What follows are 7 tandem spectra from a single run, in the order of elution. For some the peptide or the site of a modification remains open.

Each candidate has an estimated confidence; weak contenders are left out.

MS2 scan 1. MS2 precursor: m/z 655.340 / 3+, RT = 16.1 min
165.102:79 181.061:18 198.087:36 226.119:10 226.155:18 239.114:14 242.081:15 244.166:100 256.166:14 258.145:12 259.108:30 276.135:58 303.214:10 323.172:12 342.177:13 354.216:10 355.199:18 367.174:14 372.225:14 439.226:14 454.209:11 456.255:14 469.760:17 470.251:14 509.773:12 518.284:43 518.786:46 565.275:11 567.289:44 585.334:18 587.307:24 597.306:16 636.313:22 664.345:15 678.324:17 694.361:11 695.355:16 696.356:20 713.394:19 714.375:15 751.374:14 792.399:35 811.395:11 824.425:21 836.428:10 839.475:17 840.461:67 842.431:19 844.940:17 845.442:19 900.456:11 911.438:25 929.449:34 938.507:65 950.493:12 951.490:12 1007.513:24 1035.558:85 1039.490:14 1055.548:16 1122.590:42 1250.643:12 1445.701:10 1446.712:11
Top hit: FQSLTHQSPPQQNVQPK (0.99)
Molecular formula: C86H134N26O27 | Taxon: Homo sapiens
Labelled peaks: [(244.17, "y2"), (1035.56, "y9"), (938.51, "y8"), (276.14, "b2"), (518.79, "y9^2+ M+1"), (567.29, "internal PQQNV"), (518.28, "y9^2+"), (1122.59, "y10"), (929.45, "b8"), (259.11, "b2-NH3"), (911.44, "b8-H2O"), (824.43, "y7-NH3"), (845.44, "y15^2+ M+1"), (713.39, "y6"), (355.20, "y3-NH3"), (226.16, "y2-H2O"), (585.33, "y5"), (469.76, "y8^2+"), (844.94, "y15^2+"), (664.35, "internal PPQQNV"), (367.17, "internal THQ"), (372.23, "y3"), (239.11, "internal TH"), (342.18, "internal QNV"), (1250.64, "y11"), (509.77, "y9-NH3^2+"), (323.17, "internal PPQ"), (565.28, "internal PPQQN"), (694.36, "y12^2+"), (354.22, "y3-H2O"), (226.12, "internal PQ"), (836.43, "y15-NH3^2+")]

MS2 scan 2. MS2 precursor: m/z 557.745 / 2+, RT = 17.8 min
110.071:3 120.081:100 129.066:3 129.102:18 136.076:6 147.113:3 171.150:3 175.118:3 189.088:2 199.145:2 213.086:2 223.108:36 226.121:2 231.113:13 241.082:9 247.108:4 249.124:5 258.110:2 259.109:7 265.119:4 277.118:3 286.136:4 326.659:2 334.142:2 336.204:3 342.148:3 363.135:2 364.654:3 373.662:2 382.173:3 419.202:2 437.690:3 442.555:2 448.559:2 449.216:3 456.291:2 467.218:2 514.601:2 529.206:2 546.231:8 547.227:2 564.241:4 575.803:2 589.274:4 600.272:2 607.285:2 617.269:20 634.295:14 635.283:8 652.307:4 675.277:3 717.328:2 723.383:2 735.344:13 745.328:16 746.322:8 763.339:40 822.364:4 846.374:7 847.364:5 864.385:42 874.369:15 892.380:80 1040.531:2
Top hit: EYRDAQEFG (0.99)
Molecular formula: C48H67N13O18 | Taxon: Homo sapiens
Labelled peaks: [(120.08, "Imm-F"), (892.38, "b7"), (864.39, "a7"), (763.34, "b6"), (223.11, "y2"), (617.27, "b5-H2O"), (745.33, "b6-H2O"), (874.37, "b7-H2O"), (735.34, "a6"), (635.28, "b5"), (546.23, "b4-H2O"), (259.11, "internal EF-H2O"), (136.08, "Imm-Y"), (249.12, "internal EF-CO"), (564.24, "b4"), (265.12, "a2"), (449.22, "b3"), (277.12, "internal EF"), (382.17, "b6^2+"), (437.69, "b7-H2O^2+"), (607.29, "a5"), (334.14, "y3-H2O"), (258.11, "internal QE"), (373.66, "b6-NH3^2+")]

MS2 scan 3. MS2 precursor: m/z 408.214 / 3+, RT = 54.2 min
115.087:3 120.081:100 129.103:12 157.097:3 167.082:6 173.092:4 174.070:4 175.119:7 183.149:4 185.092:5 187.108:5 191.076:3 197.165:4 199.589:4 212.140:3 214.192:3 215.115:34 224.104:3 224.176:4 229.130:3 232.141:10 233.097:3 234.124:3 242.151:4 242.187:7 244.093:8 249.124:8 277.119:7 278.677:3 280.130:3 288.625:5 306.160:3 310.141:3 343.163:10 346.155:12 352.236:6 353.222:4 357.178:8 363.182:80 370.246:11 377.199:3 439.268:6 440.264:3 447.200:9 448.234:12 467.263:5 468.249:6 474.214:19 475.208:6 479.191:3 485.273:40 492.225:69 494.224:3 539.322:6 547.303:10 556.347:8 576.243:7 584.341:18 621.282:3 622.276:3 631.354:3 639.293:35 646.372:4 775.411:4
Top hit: KLQDVFEM(cam)R (0.50)
Labelled peaks: [(120.08, "Imm-F"), (363.18, "y2"), (492.23, "y3"), (485.27, "b4"), (639.29, "y4"), (474.21, "y3-H2O"), (584.34, "b5"), (346.16, "y2-NH3"), (370.25, "b3"), (343.16, "internal QDV"), (249.12, "internal FE-CO"), (556.35, "a5"), (357.18, "internal LQD"), (244.09, "internal QD"), (277.12, "internal FE"), (175.12, "y1"), (242.19, "b2"), (468.25, "b4-NH3"), (352.24, "b3-H2O"), (467.26, "b4-H2O"), (353.22, "b3-NH3"), (224.18, "b2-H2O"), (242.15, "internal LQ"), (621.28, "y4-H2O"), (214.19, "a2")]

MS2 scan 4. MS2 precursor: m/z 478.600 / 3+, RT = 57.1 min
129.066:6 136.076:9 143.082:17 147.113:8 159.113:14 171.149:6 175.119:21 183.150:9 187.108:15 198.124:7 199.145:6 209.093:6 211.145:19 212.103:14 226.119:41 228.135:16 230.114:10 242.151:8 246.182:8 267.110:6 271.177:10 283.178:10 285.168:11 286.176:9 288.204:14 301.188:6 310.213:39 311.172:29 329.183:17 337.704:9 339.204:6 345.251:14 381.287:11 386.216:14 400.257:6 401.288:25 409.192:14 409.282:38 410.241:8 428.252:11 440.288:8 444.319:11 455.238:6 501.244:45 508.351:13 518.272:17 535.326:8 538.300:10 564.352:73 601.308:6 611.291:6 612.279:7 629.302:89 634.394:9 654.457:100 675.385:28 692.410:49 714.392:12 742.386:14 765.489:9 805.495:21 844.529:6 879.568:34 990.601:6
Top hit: RQTN(deam)QLQYLLR (0.98)
Molecular formula: C62H104N20O19 | Taxon: Homo sapiens
Labelled peaks: [(629.30, "b5"), (564.35, "y4"), (692.41, "y5"), (501.24, "b4"), (675.39, "y5-NH3"), (401.29, "y3"), (175.12, "y1"), (805.50, "y6"), (742.39, "b6"), (288.20, "y2"), (386.22, "b3"), (714.39, "a6"), (285.17, "b2"), (271.18, "y2-NH3"), (136.08, "Imm-Y"), (612.28, "b5-NH3"), (611.29, "b5-H2O"), (601.31, "a5")]

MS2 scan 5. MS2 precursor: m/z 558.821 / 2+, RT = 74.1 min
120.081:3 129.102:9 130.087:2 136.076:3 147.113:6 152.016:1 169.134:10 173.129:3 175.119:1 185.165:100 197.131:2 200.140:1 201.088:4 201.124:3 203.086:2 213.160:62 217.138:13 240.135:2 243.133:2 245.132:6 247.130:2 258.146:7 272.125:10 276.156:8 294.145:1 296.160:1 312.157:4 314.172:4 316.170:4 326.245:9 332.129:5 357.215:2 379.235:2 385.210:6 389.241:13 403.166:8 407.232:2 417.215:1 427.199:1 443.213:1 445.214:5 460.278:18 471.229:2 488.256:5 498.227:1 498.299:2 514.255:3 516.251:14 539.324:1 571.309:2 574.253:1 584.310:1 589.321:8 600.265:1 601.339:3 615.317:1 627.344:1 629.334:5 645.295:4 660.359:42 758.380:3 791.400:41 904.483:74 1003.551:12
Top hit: (fo)-INM(ox)LVIELK (0.25) or (fo)-INM(ox)LVILEK (0.15)
Two adjacent residues could be the other way round.
Labelled peaks for the leading candidate: [(516.25, "b4"), (389.24, "y3"), (129.10, "y1-H2O"), (403.17, "b3"), (147.11, "y1"), (488.26, "a4"), (130.09, "y1-NH3"), (615.32, "b5")]

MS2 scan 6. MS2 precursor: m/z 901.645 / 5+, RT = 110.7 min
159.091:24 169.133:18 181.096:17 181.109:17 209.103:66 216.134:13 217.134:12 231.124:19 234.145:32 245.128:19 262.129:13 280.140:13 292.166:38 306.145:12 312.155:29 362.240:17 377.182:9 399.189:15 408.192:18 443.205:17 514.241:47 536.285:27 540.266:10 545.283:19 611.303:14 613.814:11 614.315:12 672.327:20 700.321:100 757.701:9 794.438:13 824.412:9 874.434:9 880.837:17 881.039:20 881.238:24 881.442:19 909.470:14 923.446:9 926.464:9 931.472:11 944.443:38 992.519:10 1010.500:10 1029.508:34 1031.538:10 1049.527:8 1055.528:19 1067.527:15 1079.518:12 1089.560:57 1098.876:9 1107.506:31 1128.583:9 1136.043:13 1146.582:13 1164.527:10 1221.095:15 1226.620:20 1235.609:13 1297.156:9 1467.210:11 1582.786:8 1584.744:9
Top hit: not identified

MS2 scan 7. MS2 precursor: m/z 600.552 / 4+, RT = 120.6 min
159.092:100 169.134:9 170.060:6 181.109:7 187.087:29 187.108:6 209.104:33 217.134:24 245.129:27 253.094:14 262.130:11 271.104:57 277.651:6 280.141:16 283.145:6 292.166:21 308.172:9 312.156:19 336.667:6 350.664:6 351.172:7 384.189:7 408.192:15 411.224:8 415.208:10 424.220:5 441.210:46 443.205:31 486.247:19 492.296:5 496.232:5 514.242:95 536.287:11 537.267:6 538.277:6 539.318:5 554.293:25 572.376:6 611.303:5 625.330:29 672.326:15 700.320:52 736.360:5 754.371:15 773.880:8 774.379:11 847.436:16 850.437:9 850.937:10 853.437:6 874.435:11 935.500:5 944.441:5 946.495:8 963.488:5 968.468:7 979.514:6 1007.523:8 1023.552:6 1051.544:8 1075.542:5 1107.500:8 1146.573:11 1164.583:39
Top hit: HAAYAWPFYKPVDVEALGLHD (0.99)
Molecular formula: C115H159N27O30 | Taxon: Homo sapiens
Labelled peaks: [(159.09, "Imm-W"), (514.24, "b5"), (271.10, "y2"), (700.32, "b6"), (441.21, "y4"), (1164.58, "y11"), (209.10, "b2"), (443.21, "b4"), (625.33, "y6"), (245.13, "internal PF"), (554.29, "y5"), (217.13, "internal PF-CO"), (292.17, "internal YK"), (312.16, "internal PVD"), (486.25, "a5"), (280.14, "b3"), (754.37, "y7"), (408.19, "internal PFY"), (672.33, "a6"), (253.09, "y2-H2O"), (1146.57, "y11-H2O"), (262.13, "b3-H2O"), (536.29, "y5-H2O"), (774.38, "b13^2+ M+1"), (850.94, "y15^2+ M+1"), (415.21, "a4"), (308.17, "internal GLH"), (850.44, "y15^2+"), (1107.50, "b9"), (411.22, "internal PVDV"), (773.88, "b13^2+"), (968.47, "y9"), (181.11, "a2"), (384.19, "y3"), (853.44, "y8"), (350.66, "b6^2+"), (277.65, "y5^2+"), (611.30, "internal PVDVEA"), (736.36, "y7-H2O"), (944.44, "b8"), (496.23, "b5-H2O")]

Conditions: Species sampled: Homo sapiens. Experimental condition: strain: HEK293T; material: Myc-BRD4 immunoprecipitate gel band; genotype: overexpression of Myc-BRD4. The digestion used trypsin. The fragmentation method was HCD, and the measurements were made on Orbitrap Fusion Lumos.